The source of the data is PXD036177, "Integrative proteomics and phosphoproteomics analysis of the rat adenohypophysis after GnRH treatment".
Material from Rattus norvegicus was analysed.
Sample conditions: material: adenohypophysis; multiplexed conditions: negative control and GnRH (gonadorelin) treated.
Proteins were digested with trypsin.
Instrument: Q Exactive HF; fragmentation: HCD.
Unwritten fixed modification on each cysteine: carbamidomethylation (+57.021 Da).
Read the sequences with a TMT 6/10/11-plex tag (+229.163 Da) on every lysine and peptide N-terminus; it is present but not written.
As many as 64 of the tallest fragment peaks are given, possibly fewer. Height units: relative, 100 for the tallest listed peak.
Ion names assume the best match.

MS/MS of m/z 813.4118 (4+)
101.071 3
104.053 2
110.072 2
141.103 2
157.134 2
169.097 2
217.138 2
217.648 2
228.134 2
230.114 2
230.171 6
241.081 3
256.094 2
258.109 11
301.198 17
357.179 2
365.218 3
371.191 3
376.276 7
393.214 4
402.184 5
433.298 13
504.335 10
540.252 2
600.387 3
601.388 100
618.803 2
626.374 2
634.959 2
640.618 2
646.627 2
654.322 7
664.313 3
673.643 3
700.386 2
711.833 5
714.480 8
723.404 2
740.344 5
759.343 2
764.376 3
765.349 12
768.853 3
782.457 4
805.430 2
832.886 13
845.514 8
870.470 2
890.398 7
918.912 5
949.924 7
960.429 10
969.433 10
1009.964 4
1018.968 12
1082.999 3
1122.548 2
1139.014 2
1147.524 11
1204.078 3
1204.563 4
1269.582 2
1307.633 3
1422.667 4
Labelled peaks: 101.07 = imm(Q), 104.05 = imm(M), 110.07 = imm(H), 141.10 = internal-PA-CO, 169.10 = internal-PA, 228.13 = internal-VQ, 230.11 = internal-QE-CO, 230.17 = intact tag, 258.11 = internal-QE, 301.20 = y4++, 357.18 = internal-VQE, 371.19 = internal-QEI, 376.28 = y1+, 433.30 = y2+, 504.34 = y3+, 601.39 = y4+, 618.80 = b10++, 654.32 = b11++, 711.83 = b12++, 714.48 = y5+, 723.40 = b6+, 740.34 = b13++, 768.85 = b14++, 832.89 = b15++, 845.51 = y6+, 870.47 = b7+, 960.43 = b18-NH3++, 1009.96 = b19-NH3++, 1122.55 = b9+, 1307.63 = b11+, 1422.67 = b12+
Putative peptide: GGPPGQFHDNAN[+0.9840]GGQNGTVQEIMIPAGK, 0.99
Modifications: deamidation on N12; Mass error: -1.9 ppm; Explained intensity: 66%; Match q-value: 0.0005; Protein: Far upstream element-binding protein 2 (Khsrp, Q99PF5); Protein positions: 218-245; Organism: Rattus norvegicus; Measured neutral mass: 3249.618 Da